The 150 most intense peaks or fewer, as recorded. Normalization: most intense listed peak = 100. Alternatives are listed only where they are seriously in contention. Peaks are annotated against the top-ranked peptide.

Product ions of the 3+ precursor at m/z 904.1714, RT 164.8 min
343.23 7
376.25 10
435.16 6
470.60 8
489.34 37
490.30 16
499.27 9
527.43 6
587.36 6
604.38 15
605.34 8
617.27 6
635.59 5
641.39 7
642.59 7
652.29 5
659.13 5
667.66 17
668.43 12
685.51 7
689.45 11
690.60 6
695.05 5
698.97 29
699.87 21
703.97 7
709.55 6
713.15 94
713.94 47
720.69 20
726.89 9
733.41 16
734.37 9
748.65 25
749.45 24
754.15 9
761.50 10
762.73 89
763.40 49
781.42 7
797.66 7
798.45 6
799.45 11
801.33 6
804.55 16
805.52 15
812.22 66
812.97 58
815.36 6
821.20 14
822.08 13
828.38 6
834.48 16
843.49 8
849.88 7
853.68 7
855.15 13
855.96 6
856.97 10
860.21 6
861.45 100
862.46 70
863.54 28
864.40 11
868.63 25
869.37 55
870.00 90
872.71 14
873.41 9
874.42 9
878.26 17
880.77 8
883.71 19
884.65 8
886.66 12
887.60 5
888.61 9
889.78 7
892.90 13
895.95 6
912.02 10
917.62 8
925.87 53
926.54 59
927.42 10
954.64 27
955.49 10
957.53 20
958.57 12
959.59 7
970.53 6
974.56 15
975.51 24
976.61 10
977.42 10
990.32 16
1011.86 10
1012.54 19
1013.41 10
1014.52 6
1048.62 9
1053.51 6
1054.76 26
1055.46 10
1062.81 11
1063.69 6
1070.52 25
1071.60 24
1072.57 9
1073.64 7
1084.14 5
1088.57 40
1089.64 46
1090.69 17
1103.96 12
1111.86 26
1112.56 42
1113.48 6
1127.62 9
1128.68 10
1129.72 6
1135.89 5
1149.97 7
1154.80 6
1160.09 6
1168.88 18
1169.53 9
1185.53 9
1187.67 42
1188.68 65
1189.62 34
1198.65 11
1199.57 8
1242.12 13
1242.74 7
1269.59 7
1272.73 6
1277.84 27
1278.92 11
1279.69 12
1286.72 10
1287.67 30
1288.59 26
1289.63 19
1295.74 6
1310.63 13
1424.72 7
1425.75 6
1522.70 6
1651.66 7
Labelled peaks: 376.25 (y1 +K[TMT6plex]), 489.34 (y2 +L), 604.38 (y3 +D), 733.41 (y4 +E), 804.55 (y5 +A), 861.45 (y6 +G), 974.56 (y7 +I), 1088.57 (y8 +N), 1187.67 (y9 +V), 1286.72 (y10 +V), 821.20 (y13^2 +GC[Carbamidomethyl]H), 343.23 (b1 +[TMT6plex]-L), 527.43 (b3 +AL), 641.39 (b4 +N), 799.45 (b6 +SA), 957.53 (b8 +SA), 1127.62 (b10 +IG), 1287.67 (b11 +C[Carbamidomethyl]), 1424.72 (b12 +H), 713.15 (b12^2), 762.73 (b13^2 +V), 812.22 (b14^2 +V), 925.87 (b16^2 +NI), 1111.86 (b20^2), 587.36 (y3-NH3), 843.49 (y6-H2O), 781.42 (b6-H2O), 499.27 (a3), 869.37 (b15^2 or b7-NH3), 1070.52 (b9 or y8-H2O), 490.30 (y2 iso1), 734.37 (y4 iso1), 862.46 (y6 iso1), 958.57 (b8 iso1), 1288.59 (b11 iso1), 1425.75 (b12 iso1)
Proposed peptide: [TMT6plex]-LALNSASAIGC[Carbamidomethyl]HVVNIGAEDLK[TMT6plex] [0.99]
Elemental formula: C112[13C]8H202N30[15N]2O36S | Calculated monoisotopic mass: 2709.4889 Da | Bonds covered: 18 of 21 | Protein match: Plastin-2 (LCP1, P13796) | Position in protein: 196-217 | Taxon: Homo sapiens

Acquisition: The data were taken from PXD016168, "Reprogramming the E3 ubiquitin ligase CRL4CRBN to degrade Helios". Organism of origin: Homo sapiens. Sample conditions: run type: fraction series; strain: Jurkat; material: cells; health: T-cell acute lymphoblastic leukemia cell line; time: 4 hours; tmt channels: vehicle (DMSO) x3, ALV1 1 µM, ALV2 1 µM; fraction: 6. For digestion, trypsin was used. Acquired on Orbitrap Fusion Lumos with CID. Fragment tolerance: 0.5 m/z.